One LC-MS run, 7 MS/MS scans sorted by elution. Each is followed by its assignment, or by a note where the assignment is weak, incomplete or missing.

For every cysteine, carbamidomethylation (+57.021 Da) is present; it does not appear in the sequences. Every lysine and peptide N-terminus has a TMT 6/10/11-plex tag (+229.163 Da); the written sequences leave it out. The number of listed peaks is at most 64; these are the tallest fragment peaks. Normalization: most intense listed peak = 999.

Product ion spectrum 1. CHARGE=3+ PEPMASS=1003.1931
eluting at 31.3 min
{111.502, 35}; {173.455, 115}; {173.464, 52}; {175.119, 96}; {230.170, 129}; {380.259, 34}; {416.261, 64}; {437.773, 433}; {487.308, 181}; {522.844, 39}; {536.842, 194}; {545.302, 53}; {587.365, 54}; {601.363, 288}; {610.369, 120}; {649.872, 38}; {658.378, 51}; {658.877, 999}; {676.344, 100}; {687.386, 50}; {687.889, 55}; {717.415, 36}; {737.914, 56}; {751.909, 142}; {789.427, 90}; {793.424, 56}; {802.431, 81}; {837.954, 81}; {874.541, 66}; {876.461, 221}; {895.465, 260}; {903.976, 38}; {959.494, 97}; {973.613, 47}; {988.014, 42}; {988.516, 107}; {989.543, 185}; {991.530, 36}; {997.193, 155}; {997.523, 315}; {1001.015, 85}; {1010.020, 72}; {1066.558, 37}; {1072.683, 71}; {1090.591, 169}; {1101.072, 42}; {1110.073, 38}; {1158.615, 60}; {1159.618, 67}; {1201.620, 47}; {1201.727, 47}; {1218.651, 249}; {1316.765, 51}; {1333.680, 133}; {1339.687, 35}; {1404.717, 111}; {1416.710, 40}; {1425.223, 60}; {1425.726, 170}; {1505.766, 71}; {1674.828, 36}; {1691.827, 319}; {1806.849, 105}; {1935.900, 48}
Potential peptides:
1. TAKDVVEN(+0.98)GETADQTLSLMEQLR, probability 99%
Elemental formula: C121[13C]8H217N31[15N]2O46S
Mass error: -0.4 ppm
Observed mass: 3006.557 Da
Peak annotations:
m/z 175.119: y1
m/z 230.170: cleaved tag
m/z 380.259: b3²⁺
m/z 416.261: y3
m/z 437.773: b4²⁺
m/z 487.308: b5²⁺
m/z 536.842: b6²⁺
m/z 545.302: y4
m/z 601.363: b7²⁺
m/z 649.872: b8-H2O²⁺
m/z 658.877: b8²⁺
m/z 676.344: y5
m/z 687.386: b9²⁺
m/z 687.889: b9²⁺ iso1
m/z 751.909: b10²⁺
m/z 789.427: y6
m/z 793.424: b11-H2O²⁺
m/z 802.431: b11²⁺
m/z 837.954: b12²⁺
m/z 874.541: b4
m/z 876.461: y7
m/z 895.465: b13²⁺
m/z 959.494: b14²⁺
m/z 973.613: b5
m/z 989.543: y8
m/z 997.193: prec-H2O³⁺
m/z 997.523: prec-NH3³⁺
m/z 1001.015: b15-H2O²⁺
m/z 1010.020: b15²⁺
m/z 1066.558: b16²⁺
m/z 1072.683: b6
m/z 1090.591: y9
m/z 1101.072: b17-H2O²⁺
m/z 1110.073: b17²⁺
m/z 1201.620: y10-NH3
m/z 1201.727: b7
m/z 1218.651: y10
m/z 1333.680: y11
m/z 1404.717: y12
m/z 1505.766: y13
m/z 1691.827: y15
m/z 1806.849: y16
m/z 1935.900: y17

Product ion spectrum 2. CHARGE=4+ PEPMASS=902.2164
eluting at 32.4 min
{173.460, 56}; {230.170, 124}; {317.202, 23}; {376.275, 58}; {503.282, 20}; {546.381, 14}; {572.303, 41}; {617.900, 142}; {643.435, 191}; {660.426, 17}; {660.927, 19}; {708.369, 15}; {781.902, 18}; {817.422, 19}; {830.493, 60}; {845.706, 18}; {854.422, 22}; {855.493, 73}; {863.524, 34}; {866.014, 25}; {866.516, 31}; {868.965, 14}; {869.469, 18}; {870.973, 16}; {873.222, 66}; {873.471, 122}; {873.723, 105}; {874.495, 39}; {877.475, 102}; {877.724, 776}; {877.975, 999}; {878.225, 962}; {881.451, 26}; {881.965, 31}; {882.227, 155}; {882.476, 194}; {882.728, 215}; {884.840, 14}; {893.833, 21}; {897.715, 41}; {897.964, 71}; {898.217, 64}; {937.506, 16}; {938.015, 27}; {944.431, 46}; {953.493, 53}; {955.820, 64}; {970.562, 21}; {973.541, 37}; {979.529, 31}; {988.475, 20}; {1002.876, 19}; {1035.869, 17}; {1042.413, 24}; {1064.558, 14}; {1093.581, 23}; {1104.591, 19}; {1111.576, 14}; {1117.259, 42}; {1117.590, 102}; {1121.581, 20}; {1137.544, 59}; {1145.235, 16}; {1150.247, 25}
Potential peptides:
1. SWS(+79.97)QEDKNFAQSYFDFSKPGIK, probability 98%
Elemental formula: C152[13C]16H250N33[15N]4O48P
Mass error: -1.4 ppm
Observed mass: 3604.836 Da
Peak annotations:
m/z 230.170: cleaved tag
m/z 317.202: b1
m/z 376.275: y1
m/z 503.282: b2
m/z 546.381: y3
m/z 572.303: b3-H3PO4
m/z 617.900: y7²⁺
m/z 643.435: y4
m/z 708.369: b8-H3PO4²⁺
m/z 781.902: b9-H3PO4²⁺
m/z 817.422: b10-H3PO4²⁺
m/z 855.493: y16³⁺
m/z 877.724: prec-H3PO4⁴⁺
m/z 877.975: prec-H3PO4⁴⁺ iso1
m/z 878.225: prec-H3PO4⁴⁺ iso2
m/z 881.451: b11-H3PO4²⁺
m/z 893.833: y17³⁺
m/z 897.715: prec-H2O⁴⁺
m/z 897.964: prec-NH3⁴⁺
m/z 898.217: prec-NH3⁴⁺ iso1
m/z 938.015: y12²⁺
m/z 944.431: b6-H3PO4
m/z 973.541: y13²⁺
m/z 979.529: y19³⁺
m/z 988.475: b18³⁺
m/z 1042.413: b6
m/z 1137.544: b15-H3PO4²⁺

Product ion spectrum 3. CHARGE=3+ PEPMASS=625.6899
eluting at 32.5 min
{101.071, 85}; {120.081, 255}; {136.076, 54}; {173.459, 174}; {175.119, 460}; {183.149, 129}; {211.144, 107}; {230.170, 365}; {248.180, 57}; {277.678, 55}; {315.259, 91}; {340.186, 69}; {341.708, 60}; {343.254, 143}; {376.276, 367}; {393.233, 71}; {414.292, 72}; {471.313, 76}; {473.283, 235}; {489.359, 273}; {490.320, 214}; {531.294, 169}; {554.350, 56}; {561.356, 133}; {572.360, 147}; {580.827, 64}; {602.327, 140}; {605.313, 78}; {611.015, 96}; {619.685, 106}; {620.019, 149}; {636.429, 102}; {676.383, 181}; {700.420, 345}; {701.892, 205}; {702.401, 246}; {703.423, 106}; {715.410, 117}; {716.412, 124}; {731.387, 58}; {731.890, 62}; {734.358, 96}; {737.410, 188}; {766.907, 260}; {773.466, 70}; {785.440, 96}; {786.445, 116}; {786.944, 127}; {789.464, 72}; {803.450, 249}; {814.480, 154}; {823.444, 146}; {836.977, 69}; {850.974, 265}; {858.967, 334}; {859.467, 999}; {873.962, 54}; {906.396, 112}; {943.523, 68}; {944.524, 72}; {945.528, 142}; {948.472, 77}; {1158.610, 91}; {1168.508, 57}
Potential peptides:
1. LAGTQPLEVLEAVQR + a sodium ion in place of a proton (+21.982 Da) (site open), probability 90%
Observed mass: 1874.048 Da
Peak annotations:
m/z 101.071: imm. Q
m/z 175.119: y1
m/z 230.170: cleaved tag
m/z 315.259: a1
m/z 343.254: b1
m/z 414.292: b2
m/z 471.313: b3
m/z 473.283: y4
m/z 554.350: b4-H2O
m/z 572.360: b4
m/z 602.327: y5
m/z 619.685: prec-H2O³⁺
m/z 620.019: prec-NH3³⁺
m/z 700.420: b5
m/z 715.410: y6
m/z 731.387: y13²⁺
m/z 731.890: y13²⁺ iso1
m/z 766.907: y14²⁺
m/z 814.480: y7
m/z 948.472: y8-NH3
m/z 1158.610: y10-NH3

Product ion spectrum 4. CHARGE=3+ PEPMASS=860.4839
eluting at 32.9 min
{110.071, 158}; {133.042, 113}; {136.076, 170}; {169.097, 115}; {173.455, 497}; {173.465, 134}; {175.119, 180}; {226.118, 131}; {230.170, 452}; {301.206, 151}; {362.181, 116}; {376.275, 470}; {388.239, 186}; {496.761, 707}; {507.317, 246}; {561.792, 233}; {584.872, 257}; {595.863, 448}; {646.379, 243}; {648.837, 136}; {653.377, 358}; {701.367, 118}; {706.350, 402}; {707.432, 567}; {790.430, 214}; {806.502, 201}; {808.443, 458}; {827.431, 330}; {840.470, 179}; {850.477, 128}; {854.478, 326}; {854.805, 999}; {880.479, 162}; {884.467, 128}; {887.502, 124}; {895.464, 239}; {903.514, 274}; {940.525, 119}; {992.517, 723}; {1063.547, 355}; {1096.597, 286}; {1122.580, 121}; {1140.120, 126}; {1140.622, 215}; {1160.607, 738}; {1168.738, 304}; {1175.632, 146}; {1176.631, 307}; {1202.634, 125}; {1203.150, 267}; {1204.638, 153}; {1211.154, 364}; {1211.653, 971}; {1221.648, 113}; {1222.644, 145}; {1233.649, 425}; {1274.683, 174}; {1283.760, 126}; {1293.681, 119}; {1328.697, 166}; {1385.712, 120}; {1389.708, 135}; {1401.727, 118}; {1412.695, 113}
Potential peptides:
1. ASPSEVVFLDDIGANLKPAR with a sodium ion in place of a proton (+21.982 Da) (unlocalised), probability 30%
Observed mass: 2578.430 Da
Peak annotations:
m/z 175.119: y1
m/z 230.170: cleaved tag
m/z 301.206: b1
m/z 388.239: b2
m/z 584.872: y9²⁺
m/z 701.367: b5
m/z 854.478: prec-H2O³⁺
m/z 854.805: prec-NH3³⁺
m/z 1096.597: y18²⁺
m/z 1140.120: y19²⁺
m/z 1140.622: y19²⁺ iso1
m/z 1168.738: y9
m/z 1203.150: b19²⁺
m/z 1283.760: y10

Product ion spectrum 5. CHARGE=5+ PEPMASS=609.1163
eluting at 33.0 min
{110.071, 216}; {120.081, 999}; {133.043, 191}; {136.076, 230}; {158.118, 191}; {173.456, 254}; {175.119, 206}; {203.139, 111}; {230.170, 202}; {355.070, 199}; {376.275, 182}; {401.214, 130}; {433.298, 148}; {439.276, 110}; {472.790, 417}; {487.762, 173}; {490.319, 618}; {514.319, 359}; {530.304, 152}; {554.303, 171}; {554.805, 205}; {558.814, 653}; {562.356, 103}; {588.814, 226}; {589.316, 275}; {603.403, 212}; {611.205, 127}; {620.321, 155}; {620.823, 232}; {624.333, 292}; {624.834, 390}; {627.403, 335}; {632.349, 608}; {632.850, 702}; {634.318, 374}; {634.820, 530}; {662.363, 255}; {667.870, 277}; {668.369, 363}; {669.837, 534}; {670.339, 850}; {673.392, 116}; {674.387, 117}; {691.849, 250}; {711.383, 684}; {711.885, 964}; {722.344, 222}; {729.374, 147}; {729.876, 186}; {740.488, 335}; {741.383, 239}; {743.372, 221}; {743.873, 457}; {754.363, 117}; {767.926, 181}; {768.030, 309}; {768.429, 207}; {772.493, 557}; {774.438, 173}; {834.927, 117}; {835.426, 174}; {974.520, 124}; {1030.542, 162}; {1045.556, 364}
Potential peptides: no confident match
Observed mass: 3040.545 Da

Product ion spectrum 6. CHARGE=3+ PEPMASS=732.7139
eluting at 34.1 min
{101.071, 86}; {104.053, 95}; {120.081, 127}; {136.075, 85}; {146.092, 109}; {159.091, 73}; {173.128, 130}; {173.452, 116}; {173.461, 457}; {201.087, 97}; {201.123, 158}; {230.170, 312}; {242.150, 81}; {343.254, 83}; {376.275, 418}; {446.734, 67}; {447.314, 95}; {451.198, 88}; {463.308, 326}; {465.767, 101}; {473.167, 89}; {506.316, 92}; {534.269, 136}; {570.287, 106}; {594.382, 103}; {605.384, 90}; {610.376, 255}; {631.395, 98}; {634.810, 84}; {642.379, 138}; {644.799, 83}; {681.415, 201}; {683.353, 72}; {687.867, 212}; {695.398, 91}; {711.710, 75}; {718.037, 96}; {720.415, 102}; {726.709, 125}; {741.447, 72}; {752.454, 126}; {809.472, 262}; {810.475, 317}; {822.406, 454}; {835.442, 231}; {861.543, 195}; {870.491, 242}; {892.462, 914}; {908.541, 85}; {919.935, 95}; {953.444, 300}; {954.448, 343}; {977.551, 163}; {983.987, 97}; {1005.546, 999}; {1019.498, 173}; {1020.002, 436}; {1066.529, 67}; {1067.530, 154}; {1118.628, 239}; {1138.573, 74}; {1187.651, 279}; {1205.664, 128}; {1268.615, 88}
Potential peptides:
1. STTTSDMIAEVGAAFSK with a sodium ion in place of a proton (+21.982 Da); the site is not settled, probability 90%
Observed mass: 2195.120 Da
Peak annotations:
m/z 104.053: imm. M
m/z 120.081: imm. F
m/z 230.170: cleaved tag
m/z 376.275: y1
m/z 463.308: y2
m/z 610.376: y3
m/z 681.415: y4
m/z 687.867: y11²⁺
m/z 726.709: prec-H2O³⁺
m/z 752.454: y5
m/z 809.472: y6
m/z 822.406: b6
m/z 908.541: y7
m/z 953.444: b7
m/z 954.448: b7 iso1
m/z 1066.529: b8

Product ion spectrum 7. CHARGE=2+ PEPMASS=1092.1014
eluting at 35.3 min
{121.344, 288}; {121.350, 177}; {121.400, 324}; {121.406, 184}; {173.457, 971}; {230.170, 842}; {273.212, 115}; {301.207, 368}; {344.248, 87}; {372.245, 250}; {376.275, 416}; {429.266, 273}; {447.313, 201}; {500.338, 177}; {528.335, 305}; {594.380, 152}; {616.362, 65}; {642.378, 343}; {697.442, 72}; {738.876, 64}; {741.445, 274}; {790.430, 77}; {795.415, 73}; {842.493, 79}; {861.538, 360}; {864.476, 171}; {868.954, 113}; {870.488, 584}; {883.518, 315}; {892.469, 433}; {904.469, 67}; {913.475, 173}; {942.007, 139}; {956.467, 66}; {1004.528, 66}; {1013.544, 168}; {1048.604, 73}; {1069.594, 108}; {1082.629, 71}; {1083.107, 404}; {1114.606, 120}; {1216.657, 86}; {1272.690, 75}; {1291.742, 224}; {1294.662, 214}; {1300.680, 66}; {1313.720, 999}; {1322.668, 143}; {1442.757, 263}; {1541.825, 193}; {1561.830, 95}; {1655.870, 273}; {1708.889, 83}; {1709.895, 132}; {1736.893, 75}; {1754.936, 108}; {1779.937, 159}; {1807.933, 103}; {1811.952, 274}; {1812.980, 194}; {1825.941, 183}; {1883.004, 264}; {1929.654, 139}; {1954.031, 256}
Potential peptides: unidentified
Observed mass: 2182.188 Da

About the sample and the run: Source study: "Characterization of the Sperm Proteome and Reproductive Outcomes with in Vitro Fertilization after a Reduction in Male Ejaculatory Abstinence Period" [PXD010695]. Sample species: Homo sapiens. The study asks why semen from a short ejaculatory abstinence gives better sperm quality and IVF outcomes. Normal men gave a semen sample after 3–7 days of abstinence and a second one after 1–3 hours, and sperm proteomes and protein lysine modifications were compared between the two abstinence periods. Recorded for this sample: material: sperm from semen; clinical group: normal. Protein digestion was performed with trypsin. Fragment spectra were generated by HCD and measured on Orbitrap Fusion.